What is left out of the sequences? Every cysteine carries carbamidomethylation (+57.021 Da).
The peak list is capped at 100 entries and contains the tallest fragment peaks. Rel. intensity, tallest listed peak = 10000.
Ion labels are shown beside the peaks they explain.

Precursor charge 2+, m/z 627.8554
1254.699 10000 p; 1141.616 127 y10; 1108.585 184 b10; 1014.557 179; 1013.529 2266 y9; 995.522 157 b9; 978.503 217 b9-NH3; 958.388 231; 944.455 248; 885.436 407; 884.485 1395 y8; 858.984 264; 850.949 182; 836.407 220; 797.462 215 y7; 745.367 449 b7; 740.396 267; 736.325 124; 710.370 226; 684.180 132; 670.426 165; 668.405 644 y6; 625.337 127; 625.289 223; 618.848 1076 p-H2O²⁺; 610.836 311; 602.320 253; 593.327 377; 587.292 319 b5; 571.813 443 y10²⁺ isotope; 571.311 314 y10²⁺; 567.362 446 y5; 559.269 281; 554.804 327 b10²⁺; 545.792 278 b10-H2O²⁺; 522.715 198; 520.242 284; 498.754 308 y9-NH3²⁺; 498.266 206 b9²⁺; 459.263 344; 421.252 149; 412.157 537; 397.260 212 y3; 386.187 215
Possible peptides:
1) LKESETGLHLK (99%)
PTMs: none; Elemental formula: C55H95N15O18; Share of listed intensity explained: 77%; Backbone bonds with an ion: 10 of 10

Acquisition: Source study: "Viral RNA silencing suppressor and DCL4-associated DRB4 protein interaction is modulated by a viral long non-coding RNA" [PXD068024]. Organism(s): Nicotiana benthamiana. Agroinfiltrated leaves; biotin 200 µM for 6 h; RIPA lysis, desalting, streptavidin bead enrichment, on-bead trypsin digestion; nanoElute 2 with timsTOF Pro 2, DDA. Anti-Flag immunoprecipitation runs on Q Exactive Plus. Sample conditions: material: leaf; treatment: TurboID-EYFP-p14 (bait); extract: streptavidin enrichment of biotinylated proteins; dose: 200 µM biotin; time: 40 h post-infiltration plus 6 h biotin; method: timsTOF Pro 2, DDA. The digestion used trypsin.